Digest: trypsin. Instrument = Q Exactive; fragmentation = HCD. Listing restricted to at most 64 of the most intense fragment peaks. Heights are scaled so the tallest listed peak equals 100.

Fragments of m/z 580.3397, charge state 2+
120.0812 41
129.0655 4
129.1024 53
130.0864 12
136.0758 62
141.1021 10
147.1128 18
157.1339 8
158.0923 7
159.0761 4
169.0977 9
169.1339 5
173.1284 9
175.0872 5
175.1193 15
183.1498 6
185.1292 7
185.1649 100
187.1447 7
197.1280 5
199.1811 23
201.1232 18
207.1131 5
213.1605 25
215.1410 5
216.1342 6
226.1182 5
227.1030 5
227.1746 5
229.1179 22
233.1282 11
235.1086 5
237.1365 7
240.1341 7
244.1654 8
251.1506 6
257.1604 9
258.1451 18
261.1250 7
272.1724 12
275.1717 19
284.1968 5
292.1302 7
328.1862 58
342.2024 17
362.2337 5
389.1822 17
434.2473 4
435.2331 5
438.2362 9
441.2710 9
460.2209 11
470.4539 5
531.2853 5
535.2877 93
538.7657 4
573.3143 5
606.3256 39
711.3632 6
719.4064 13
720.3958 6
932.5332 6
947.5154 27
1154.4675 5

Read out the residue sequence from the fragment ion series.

Precursor m/z 580.3397 at 2+ works out to 1158.665 Da neutral mass.

y series read C-terminus first; origin at water plus a proton (19.018):
y1 147.1128: +128.0950 = K
y2 275.1717: +128.0589 = Q
y3 438.2362: +163.0645 = Y
y4 535.2877: +97.0515 = P
y5 606.3256: +71.0379 = A
y6 719.4064: +113.0808 = L/I
y8 947.5154: +228.1090 = a mass that would fit D + L/I, or E + V, or M + P
Mass difference, last y ion to MH+: 212.16 = a mass that would fit L/I + V

For the b series, read from the N-terminus and start from a proton (1.007):
b2 213.1605: +212.1532 = a mass that would fit L/I + V
b3 328.1862: +115.0257 = D
b4 441.2710: +113.0848 = L/I

These singly charged ions give only part of the sequence: [212.1532 Da]DLLAPYQK. L = Leu or Ile.

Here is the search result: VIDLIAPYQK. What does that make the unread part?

- VI: calculated 212.152, observed 212.1532
Calculated mass 1158.665 Da; observed 1158.665 Da.

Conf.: almost certain
Explained peaks: 129.1024 -> y1-H2O, 130.0864 -> y1-NH3, 136.0758 -> Y immonium, 141.1021 -> int. AP-CO, 147.1128 -> y1, 157.1339 -> int. IA-CO, 169.0977 -> int. AP, 185.1292 -> int. IA, 185.1649 -> a2, 199.1811 -> int. LI-CO, 201.1232 -> int. ID-CO, 213.1605 -> b2, 227.1746 -> int. LI, 229.1179 -> int. ID, 233.1282 -> int. PY-CO, 257.1604 -> y2-H2O, 258.1451 -> y2-NH3, 261.1250 -> int. PY, 275.1717 -> y2, 292.1302 -> int. YQ, 328.1862 -> b3, 342.2024 -> int. IDL, 389.1822 -> int. PYQ, 438.2362 -> y3, 441.2710 -> b4, 460.2209 -> int. APYQ, 535.2877 -> y4, 606.3256 -> y5, 719.4064 -> y6, 947.5154 -> y8